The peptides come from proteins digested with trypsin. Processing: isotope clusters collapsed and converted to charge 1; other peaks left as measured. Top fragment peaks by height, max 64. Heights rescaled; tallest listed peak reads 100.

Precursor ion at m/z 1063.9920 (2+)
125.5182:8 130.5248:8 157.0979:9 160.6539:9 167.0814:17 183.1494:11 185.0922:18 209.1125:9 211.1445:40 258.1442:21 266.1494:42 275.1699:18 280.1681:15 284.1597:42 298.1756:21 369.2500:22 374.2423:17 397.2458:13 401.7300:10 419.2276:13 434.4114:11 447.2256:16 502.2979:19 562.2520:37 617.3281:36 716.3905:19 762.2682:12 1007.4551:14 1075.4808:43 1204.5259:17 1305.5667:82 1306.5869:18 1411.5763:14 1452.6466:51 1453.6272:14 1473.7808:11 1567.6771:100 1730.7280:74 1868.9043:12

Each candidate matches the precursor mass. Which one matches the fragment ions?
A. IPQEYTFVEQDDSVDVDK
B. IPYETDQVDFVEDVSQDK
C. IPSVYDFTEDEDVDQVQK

IPSVYDFTEDEDVDQVQK (C).

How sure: very strong, 99%
What each peak is: 157.0979 (internal-PS-28); 167.0814 (internal-PS-18); 183.1494 (a2); 185.0922 (internal-PS); 211.1445 (b2); 258.1442 (y2-17); 266.1494 (internal-PSV-18); 275.1699 (y2); 280.1681 (b3-18); 284.1597 (internal-PSV); 298.1756 (b3); 369.2500 (a4); 374.2423 (y3); 397.2458 (b4); 447.2256 (internal-PSVY); 502.2979 (y4); 562.2520 (internal-PSVYD); 617.3281 (y5); 716.3905 (y6); 1007.4551 (y17^2); 1075.4808 (y9); 1204.5259 (y10); 1305.5667 (y11); 1411.5763 (b12); 1452.6466 (y12); 1567.6771 (y13); 1730.7280 (y14)